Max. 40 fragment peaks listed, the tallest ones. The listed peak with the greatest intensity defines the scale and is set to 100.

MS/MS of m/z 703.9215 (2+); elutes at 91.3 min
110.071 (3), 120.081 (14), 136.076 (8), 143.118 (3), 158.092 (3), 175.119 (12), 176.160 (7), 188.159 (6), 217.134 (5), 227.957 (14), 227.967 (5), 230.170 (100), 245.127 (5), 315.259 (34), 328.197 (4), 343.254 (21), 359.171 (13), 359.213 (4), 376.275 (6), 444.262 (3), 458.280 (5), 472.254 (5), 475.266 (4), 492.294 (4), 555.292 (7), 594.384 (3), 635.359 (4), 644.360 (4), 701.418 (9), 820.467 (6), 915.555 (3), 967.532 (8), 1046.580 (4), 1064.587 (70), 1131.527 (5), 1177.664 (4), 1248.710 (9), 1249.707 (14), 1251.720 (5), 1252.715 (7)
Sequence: [TMT6plex]-IPFNLTFGLR [almost certain]
Modified residues: a TMT 6/10/11-plex tag on the N-terminus
Calculated monoisotopic mass: 1405.8285 Da
Bond coverage: 6 of 9
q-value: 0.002
Protein: Nuclear migration protein nudC (nudC, Q9VVA6)
Stretches of unproven order: L5-T6, F7-L9
Identified fragments: 120.081 (F immonium) | 158.092 (y1-NH3) | 175.119 (y1) | 217.134 (int(PF-CO)) | 230.170 (intact tag) | 245.127 (int(PF)) | 315.259 (a1) | 328.197 (y3-NH3) | 343.254 (b1) | 359.171 (int(PFN)) | 472.254 (int(PFNL)) | 475.266 (y4-NH3) | 492.294 (y4) | 701.418 (b4) | 820.467 (y7) | 915.555 (b6) | 967.532 (y8) | 1046.580 (y9-H2O) | 1064.587 (y9)

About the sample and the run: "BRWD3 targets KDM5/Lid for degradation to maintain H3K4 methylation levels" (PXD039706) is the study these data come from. The sample derives from Drosophila melanogaster. Sample details: material: embryos; time: 18-24 h after egg laying; extract: anti-HA immunoprecipitation; mixed conditions: BRWD3-HA IP and Oregon-R control IP, 3 replicates each. The protease here was trypsin. Fragmentation: HCD; instrument: Orbitrap Fusion.